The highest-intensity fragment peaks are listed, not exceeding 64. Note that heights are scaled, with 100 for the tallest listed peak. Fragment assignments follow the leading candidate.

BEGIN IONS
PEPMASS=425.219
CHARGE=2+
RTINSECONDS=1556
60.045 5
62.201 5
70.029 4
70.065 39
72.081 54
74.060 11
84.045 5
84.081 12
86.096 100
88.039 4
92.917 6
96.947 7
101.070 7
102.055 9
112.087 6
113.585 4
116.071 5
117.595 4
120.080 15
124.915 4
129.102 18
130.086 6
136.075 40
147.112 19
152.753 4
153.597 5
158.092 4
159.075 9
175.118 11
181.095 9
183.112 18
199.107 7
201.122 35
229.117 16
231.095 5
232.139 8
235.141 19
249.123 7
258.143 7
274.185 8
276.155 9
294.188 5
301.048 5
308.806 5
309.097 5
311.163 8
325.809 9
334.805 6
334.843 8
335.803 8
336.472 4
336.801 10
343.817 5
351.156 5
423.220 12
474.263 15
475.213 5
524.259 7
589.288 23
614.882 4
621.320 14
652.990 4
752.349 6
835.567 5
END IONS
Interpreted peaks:
147.11	y1 +K
276.16	y2 +E
423.22	y3 +F
621.32	y5 +PT
311.16	y5(2+)
229.12	b2 +LD
129.10	y1-18
130.09	y1-17
258.14	y2-18
201.12	a2
475.21	int. PTFE
70.07	P immonium
74.06	T immonium
84.05	E-18 immonium
84.08	K-17 immonium
86.10	L/I immonium
88.04	D immonium
102.06	E immonium
120.08	F immonium
Possible sequences:
1. LDPTFEK | 80%
2. none of these | 20%

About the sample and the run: Sample: Nitrospira moscoviensis. Conditions of this sample: run type: fraction series; strain: M-1; genome: NZ_CP011801.1; material: cells; medium: NOB mineral salts medium with nitrite; setting: membrane bioreactor, steady state; extract: soluble protein fraction, high pH reversed-phase fractionated; fraction: high pH fraction 1. The protein sample was treated with trypsin for digestion. MS instrument: Q Exactive.